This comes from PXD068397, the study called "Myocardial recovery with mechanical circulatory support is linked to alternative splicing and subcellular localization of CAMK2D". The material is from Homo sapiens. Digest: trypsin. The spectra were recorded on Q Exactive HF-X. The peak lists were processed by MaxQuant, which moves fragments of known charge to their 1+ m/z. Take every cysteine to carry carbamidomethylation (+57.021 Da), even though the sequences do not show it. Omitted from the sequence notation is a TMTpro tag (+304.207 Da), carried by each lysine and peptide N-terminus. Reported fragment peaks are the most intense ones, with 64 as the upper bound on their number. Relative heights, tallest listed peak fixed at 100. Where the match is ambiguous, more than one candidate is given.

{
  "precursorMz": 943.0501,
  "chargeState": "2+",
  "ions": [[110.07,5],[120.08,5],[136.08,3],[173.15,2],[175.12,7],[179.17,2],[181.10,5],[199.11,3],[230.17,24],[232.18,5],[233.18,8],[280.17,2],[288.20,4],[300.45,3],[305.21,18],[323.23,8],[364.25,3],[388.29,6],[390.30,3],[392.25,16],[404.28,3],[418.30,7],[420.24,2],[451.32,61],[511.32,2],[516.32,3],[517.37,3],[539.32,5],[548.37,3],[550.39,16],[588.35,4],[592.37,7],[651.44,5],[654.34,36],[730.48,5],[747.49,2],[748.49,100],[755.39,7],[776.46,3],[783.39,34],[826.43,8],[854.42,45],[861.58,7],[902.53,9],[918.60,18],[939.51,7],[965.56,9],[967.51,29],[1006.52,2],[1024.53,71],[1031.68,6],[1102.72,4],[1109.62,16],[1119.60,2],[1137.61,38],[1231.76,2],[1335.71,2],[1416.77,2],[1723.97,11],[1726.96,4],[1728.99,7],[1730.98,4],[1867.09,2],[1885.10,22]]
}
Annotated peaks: 451.32 is y1, 550.39 is y2, 651.44 is y3, 748.49 is y4, 861.58 is y5, 918.60 is y6, 1031.68 is y7, 1102.72 is y8, 1231.76 is y9, 392.25 is b1, 539.32 is b2, 654.34 is b3, 783.39 is b4, 854.42 is b5, 967.51 is b6, 1024.53 is b7, 1137.61 is b8, 1335.71 is b10, 730.48 is y4-H2O, 1006.52 is b7-H2O, 1119.60 is b8-H2O, 1416.77 is b11-H2O, 364.25 is a1, 511.32 is a2, 755.39 is a4, 826.43 is a5, 939.51 is a6, 1109.62 is a8, 1885.10 is parent, 181.10 is internal-PT-H2O, 199.11 is internal-PT, 120.08 is F immonium, 305.21 is whole tag
Best hit: SFDEALGLPTVK
Posterior probability: 0.99
Bond coverage: 11 of 11
Protein match: Methylmalonyl-CoA mutase, mitochondrial (MMUT, P22033)
Position in protein: 389-400
Species: Homo sapiens
Peptide ends: one end was not made by the enzyme